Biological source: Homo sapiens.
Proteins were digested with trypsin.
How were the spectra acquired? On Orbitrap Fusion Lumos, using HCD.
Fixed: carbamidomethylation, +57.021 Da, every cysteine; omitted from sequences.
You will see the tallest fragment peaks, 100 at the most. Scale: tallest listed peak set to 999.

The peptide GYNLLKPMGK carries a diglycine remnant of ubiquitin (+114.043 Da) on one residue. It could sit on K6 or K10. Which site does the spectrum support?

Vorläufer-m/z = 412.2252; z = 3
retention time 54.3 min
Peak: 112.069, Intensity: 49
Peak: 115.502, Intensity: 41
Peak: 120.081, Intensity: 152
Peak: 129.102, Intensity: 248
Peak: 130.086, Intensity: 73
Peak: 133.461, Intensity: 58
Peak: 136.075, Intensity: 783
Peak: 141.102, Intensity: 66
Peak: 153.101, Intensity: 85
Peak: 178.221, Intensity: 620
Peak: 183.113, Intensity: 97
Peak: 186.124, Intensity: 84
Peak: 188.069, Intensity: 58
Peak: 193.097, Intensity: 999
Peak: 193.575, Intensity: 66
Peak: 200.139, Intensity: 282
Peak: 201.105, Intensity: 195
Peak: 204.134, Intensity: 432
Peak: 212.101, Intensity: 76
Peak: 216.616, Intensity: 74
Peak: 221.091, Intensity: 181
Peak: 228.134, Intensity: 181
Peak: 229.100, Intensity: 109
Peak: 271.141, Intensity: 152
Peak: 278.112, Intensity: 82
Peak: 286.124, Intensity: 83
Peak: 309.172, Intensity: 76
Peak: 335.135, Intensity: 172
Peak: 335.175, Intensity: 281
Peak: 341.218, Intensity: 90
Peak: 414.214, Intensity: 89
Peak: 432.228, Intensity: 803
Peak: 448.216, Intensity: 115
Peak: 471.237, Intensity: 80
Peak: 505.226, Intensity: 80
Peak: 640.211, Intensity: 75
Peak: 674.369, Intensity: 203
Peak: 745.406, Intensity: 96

The modification is located at K6, i.e. GYNLLK(+114.04)PMGK. The fragment evidence, y2 at 204.134, y3 at 335.175 and y4 at 432.228, agrees with K6 but not with K10.

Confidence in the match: 99%
Annotated peaks: 129.10 = y1-H2O, 130.09 = y1-NH3, 136.08 = imm(Y), 186.12 = y2-H2O, 193.10 = a2, 200.14 = int NL-CO, 201.11 = int PM-CO, 204.13 = y2, 216.62 = y4++, 221.09 = b2, 228.13 = int NL, 229.10 = int PM, 278.11 = int YN, 286.12 = int PMG, 335.14 = b3, 335.18 = y3, 341.22 = int NLL, 414.21 = y4-H2O, 432.23 = y4, 448.22 = b4, 471.24 = int K(+114.04)PM, 674.37 = y5